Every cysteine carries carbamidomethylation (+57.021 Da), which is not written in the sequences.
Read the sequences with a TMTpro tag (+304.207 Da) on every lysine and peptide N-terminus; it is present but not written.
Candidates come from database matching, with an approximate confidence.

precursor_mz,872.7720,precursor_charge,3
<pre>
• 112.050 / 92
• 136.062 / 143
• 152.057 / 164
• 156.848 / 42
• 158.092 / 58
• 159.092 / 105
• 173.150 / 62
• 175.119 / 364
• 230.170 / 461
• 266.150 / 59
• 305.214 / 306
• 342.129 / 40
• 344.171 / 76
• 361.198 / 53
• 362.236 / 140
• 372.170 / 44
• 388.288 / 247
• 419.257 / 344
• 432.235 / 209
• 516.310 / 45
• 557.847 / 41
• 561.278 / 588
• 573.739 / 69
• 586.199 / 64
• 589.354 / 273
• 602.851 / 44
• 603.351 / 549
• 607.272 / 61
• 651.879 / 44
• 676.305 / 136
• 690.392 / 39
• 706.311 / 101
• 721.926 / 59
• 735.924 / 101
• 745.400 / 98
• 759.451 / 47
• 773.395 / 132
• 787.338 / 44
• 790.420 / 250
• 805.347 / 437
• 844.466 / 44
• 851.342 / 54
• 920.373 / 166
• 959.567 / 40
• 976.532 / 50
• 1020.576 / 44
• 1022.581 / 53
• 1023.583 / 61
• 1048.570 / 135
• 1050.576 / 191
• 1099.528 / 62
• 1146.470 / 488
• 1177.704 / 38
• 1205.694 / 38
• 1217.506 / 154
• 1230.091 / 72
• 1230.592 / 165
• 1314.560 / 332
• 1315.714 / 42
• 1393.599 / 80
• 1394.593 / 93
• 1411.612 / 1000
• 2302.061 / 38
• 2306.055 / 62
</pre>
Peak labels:
y1 +R	175.119
y2 +W	361.198
y3 +A	432.235
y4 +E	561.278
y5 +D	676.305
y6 +E	805.347
y7 +D	920.373
y9 +PE	1146.470
y9^2+	573.739
y10 +A	1217.506
y11 +P	1314.560
y12 +P	1411.612
y12^2+	706.311
y16^2+	1099.528
b1 +G	362.236
b2 +G	419.257
b3 +P	516.310
b5 +PC	773.395
b6 +K	1205.694
b6^2+	603.351
b7^2+ +P	651.879
b9^2+ +PA	735.924
y1-NH3	158.092
y2-NH3	344.171
y6-H2O	787.338
y12-H2O	1393.599
y12-NH3	1394.593
a5	745.400
a6	1177.704
int PPA	266.150
int PED	342.129
int PEDED	586.199
int PPAPED	607.272
int PCK	690.392
immonium W	159.092
intact tag	305.214
Leading candidate: GGPPCKPPAPEDEDEAWR [0.99]
Modified residues: only the fixed ones
Monoisotopic mass: 2615.2935 Da
Mass error: +0.2 ppm
Explained intensity: 69%
Bond coverage: 15 of 17
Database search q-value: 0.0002
From protein: Protein PRRC2A (PRRC2A, P48634)
Protein's organism: Homo sapiens

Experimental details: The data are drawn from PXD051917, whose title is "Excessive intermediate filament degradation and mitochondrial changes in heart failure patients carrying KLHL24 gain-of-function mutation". Organism(s): Homo sapiens. Digest: trypsin. Recorded with HCD fragmentation (instrument: Orbitrap Exploris 480).